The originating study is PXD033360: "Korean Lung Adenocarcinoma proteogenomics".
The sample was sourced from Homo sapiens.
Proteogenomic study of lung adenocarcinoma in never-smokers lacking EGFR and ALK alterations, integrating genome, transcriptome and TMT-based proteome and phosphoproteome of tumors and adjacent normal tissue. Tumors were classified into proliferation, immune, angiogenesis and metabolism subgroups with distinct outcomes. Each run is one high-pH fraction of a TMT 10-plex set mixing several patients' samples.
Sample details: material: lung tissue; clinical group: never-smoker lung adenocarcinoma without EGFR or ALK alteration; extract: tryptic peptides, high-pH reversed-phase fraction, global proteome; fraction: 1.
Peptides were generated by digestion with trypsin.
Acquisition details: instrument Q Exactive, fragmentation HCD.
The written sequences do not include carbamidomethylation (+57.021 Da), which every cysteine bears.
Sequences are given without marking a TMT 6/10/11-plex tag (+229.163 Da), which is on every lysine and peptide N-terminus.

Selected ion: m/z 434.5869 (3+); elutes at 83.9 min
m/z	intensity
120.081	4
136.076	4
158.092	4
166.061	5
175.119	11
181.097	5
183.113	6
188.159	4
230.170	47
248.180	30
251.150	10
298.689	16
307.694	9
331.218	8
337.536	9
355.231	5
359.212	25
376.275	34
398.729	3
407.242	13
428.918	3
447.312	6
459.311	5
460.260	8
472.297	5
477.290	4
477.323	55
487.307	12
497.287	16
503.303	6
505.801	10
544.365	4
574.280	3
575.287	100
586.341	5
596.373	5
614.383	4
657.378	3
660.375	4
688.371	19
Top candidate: ETDLHTK, probability 99%
Monoisotopic mass: 1300.7393 Da
Intensity explained: 67%
Bond coverage: 6 of 6
What each peak is:
120.081	4	unassigned
136.076	4	unassigned
158.092	4	unassigned
166.061	5	unassigned
175.119	11	unassigned
181.097	5	unassigned
183.113	6	unassigned
188.159	4	unassigned
230.170	47	intact tag
248.180	30	unassigned
251.150	10	internal-LH
298.689	16	y3-H2O++
307.694	9	y3++
331.218	8	a1
337.536	9	unassigned
355.231	5	y4-H2O++
359.212	25	b1
376.275	34	y1
398.729	3	unassigned
407.242	13	unassigned
428.918	3	unassigned
447.312	6	unassigned
459.311	5	y2-H2O
460.260	8	b2
472.297	5	unassigned
477.290	4	unassigned
477.323	55	y2
487.307	12	unassigned
497.287	16	unassigned
503.303	6	unassigned
505.801	10	unassigned
544.365	4	unassigned
574.280	3	unassigned
575.287	100	b3
586.341	5	unassigned
596.373	5	y3-H2O
614.383	4	y3
657.378	3	unassigned
660.375	4	a4
688.371	19	b4